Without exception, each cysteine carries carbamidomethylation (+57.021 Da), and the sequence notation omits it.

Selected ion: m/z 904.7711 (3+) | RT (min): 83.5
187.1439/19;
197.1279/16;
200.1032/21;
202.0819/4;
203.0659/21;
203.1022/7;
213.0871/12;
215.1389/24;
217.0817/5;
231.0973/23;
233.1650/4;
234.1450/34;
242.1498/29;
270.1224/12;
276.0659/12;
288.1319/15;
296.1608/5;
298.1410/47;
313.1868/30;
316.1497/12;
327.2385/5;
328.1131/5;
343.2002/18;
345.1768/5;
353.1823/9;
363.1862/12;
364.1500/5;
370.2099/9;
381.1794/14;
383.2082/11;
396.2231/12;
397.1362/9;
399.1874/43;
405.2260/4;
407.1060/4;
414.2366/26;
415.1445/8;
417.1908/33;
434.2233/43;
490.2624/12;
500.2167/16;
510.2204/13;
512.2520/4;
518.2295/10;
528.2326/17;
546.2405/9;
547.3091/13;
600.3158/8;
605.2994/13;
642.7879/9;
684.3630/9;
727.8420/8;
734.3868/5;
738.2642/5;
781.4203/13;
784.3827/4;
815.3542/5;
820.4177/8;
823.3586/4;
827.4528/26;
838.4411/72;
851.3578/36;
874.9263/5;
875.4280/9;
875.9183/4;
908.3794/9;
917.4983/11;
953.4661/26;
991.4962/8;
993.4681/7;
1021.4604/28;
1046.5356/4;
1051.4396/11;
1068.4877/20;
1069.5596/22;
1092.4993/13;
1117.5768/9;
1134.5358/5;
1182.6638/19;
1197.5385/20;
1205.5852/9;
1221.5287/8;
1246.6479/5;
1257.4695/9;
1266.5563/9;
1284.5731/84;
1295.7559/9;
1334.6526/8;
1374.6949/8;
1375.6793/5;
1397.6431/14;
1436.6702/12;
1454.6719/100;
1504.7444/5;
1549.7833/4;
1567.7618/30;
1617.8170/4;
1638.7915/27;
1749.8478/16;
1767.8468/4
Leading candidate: DSITEWTIQAIGISEDDGPHIAESK (very high)
Formula: C117H182N30O44
Mass error: -0.4 ppm
Cleavages seen: 18 of 24
Residues whose order the peaks leave open: D1-S2, T4-E5, W6-Q9, S24-K25
Assigned peaks: 187.1439: int. IT-CO, 197.1279: int. IT-H2O, 200.1032: int. QA, 203.0659: b2, 203.1022: int. TE-CO, 213.0871: int. TE-H2O, 215.1389: int. IT, 217.0817: int. SE, 231.0973: int. TE, 234.1450: y2, 242.1498: int. IQ, 270.1224: int. WT-H2O, 288.1319: int. WT, 298.1410: b3-H2O, 313.1868: int. IQA, 316.1497: b3, 345.1768: y3-H2O, 363.1862: y3, 370.2099: int. QAIG, 399.1874: b4-H2O, 405.2260: int. GPHI, 414.2366: int. TIQA, 434.2233: y4, 528.2326: b5-H2O, 546.2405: b5, 547.3091: y5, 642.7879: y12²⁺, 684.3630: y6, 727.8420: y14²⁺, 781.4203: y7, 784.3827: y15²⁺, 815.3542: b7-H2O, 838.4411: y8, 874.9263: y17-H2O²⁺, 875.4280: y17-H2O²⁺ isotope, 953.4661: y9, 1068.4877: y10, 1197.5385: y11, 1266.5563: y12-H2O, 1284.5731: y12, 1397.6431: y13, 1436.6702: y14-H2O, 1454.6719: y14, 1567.7618: y15, 1638.7915: y16

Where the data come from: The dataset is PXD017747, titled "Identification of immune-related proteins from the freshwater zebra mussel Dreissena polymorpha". The sample material stems from Dreissena polymorpha. The protease here was trypsin. The data come from Q Exactive HF.